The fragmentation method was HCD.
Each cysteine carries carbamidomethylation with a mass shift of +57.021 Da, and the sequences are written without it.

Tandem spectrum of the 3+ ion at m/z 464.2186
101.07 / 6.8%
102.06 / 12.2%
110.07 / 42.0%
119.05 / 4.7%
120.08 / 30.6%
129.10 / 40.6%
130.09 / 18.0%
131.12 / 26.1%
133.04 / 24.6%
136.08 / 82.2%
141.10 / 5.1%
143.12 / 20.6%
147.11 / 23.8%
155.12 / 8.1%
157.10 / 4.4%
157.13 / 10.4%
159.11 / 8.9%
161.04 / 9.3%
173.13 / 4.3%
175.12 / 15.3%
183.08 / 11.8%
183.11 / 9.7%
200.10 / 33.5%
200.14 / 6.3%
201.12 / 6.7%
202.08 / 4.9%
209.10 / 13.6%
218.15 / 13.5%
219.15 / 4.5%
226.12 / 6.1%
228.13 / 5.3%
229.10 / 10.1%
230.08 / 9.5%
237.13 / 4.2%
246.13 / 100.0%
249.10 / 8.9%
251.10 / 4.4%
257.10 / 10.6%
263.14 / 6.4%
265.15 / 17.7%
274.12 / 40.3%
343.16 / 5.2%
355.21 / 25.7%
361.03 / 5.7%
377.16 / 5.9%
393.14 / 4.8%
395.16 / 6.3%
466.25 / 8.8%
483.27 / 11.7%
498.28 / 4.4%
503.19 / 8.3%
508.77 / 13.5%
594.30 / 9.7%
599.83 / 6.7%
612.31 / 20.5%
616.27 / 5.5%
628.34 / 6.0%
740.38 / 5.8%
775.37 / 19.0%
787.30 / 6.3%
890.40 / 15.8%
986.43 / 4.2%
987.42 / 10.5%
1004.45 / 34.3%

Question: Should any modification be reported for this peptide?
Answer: No modifications to list.

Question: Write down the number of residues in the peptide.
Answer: Peptide length = 11 residues.

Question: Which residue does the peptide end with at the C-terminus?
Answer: Lysine, written K.

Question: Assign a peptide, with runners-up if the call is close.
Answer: ICINDYEQHAK (high)

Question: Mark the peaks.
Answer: 101.07: Q immonium; 102.06: E immonium; 110.07: H immonium; 129.10: y1-H2O; 130.09: y1-NH3; 133.04: C(cam) immonium; 136.08: Y immonium; 147.11: y1; 201.12: y2-NH3; 202.08: int(ND-CO); 209.10: int(HA); 218.15: y2; 228.13: int(IN); 230.08: int(ND); 246.13: a2; 274.12: b2; 343.16: int(IND); 355.21: y3; 377.16: int(EQH-H2O); 393.14: int(NDY); 395.16: int(EQH); 483.27: y4; 594.30: y5-H2O; 612.31: y5; 775.37: y6; 890.40: y7; 986.43: y8-H2O; 987.42: y8-NH3; 1004.45: y8

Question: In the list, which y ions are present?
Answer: y1, y2, y3, y4, y5, y6, y7 and y8.

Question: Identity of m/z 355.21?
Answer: m/z 355.21 = y3; the last 3 residues (HAK), charge 1+.

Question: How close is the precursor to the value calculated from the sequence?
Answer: Calc. m/z 464.2188, error -0.5 ppm.

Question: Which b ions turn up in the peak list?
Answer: b2.